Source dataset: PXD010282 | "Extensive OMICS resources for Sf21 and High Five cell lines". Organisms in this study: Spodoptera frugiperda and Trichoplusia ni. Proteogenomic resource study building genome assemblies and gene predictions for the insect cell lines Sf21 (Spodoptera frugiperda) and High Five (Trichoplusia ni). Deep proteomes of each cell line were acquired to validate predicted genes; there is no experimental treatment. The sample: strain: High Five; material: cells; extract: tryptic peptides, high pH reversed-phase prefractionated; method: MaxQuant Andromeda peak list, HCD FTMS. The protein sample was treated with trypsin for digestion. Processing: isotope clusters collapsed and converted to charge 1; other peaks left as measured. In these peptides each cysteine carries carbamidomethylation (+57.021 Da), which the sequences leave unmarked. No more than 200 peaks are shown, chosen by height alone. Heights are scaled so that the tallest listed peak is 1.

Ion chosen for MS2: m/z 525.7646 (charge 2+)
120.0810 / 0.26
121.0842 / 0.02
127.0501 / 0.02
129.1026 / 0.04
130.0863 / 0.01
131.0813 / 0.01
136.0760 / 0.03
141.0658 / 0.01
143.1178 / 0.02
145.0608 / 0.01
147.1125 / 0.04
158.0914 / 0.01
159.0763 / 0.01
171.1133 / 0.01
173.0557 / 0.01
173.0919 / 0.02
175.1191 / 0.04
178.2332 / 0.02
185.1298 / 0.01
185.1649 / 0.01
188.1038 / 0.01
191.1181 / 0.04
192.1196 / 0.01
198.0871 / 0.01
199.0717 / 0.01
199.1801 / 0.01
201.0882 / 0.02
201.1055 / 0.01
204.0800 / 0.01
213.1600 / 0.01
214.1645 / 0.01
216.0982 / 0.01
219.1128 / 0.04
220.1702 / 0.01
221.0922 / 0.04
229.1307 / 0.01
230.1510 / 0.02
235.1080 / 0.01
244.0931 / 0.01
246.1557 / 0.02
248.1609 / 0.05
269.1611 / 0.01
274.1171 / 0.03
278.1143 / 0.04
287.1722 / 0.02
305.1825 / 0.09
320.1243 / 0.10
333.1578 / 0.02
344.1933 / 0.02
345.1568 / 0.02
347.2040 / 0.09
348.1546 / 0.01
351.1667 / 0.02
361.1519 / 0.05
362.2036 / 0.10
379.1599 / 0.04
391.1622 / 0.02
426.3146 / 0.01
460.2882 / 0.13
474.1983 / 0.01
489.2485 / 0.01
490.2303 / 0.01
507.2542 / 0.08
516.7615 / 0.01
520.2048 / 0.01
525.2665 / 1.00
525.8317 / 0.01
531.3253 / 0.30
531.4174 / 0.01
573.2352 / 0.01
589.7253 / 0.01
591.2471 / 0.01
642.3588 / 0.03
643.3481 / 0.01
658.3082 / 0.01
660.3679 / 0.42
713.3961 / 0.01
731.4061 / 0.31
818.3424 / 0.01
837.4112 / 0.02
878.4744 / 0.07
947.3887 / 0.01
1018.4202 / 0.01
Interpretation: GDFAEAITAR (confidence 99%)
Error: +0.5 ppm
Explained intensity: 50%
Cleavages seen: 8 of 9
Marked peaks:
120.08 → imm(F)
121.08 → imm(F) isotope
145.06 → a2
158.09 → y1-NH3
173.06 → b2
173.09 → int(TA)
175.12 → y1
185.13 → int(AI)
191.12 → int(FA-CO)
192.12 → int(FA-CO) isotope
201.09 → int(AE)
219.11 → int(FA)
229.13 → y2-NH3
246.16 → y2
320.12 → b3
347.20 → y3
348.15 → int(FAE)
391.16 → b4
460.29 → y4
516.76 → prec-H2O 2+
520.20 → b5
531.33 → y5
573.24 → b6-H2O
591.25 → b6
642.36 → y6-H2O
660.37 → y6
713.40 → y7-H2O
731.41 → y7
878.47 → y8